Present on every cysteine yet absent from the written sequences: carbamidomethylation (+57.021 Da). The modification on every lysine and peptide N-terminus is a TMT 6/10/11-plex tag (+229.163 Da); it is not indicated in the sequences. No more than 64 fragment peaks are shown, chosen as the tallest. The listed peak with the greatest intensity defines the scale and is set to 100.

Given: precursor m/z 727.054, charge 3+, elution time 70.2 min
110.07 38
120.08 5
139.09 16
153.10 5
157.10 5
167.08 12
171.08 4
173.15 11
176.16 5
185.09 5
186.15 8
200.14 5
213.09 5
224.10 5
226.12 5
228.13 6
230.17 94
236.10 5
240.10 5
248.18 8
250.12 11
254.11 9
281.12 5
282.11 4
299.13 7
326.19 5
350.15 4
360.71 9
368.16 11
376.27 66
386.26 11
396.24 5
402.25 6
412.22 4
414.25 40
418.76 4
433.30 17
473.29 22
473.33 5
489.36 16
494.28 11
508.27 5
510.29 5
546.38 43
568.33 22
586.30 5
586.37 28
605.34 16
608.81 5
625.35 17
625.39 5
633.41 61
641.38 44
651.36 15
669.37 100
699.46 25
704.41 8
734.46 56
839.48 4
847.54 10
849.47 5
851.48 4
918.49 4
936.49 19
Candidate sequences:
1. PSPGT(+79.97)PTSPSNLTSGLK [0.90]
2. TAAILHGGS(+79.97)PDFVGNGK [0.05]
Molecular formula: C86[13C]8H158N21[15N]2O33P; Calculated mass: 2178.1339 Da; Cleavages seen: 8 of 16
Identified fragments for the first candidate:
y1 376.27
y2 489.36
y3 546.38
y4 633.41
y5 734.46
y6 847.54
b2 414.25
b4 568.33
b2-H2O 396.24
b5-H3PO4 651.36
b7-H3PO4 849.47
b8-H3PO4 936.49
a2 386.26
internal PSN-H2O 281.12
internal PSN 299.13
internal PSNL 412.22
cleaved tag 230.17

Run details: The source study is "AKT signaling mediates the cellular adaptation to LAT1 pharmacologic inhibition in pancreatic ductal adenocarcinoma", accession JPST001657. Material from Homo sapiens was analysed. For digestion, trypsin was used. The measurements were made on Q Exactive.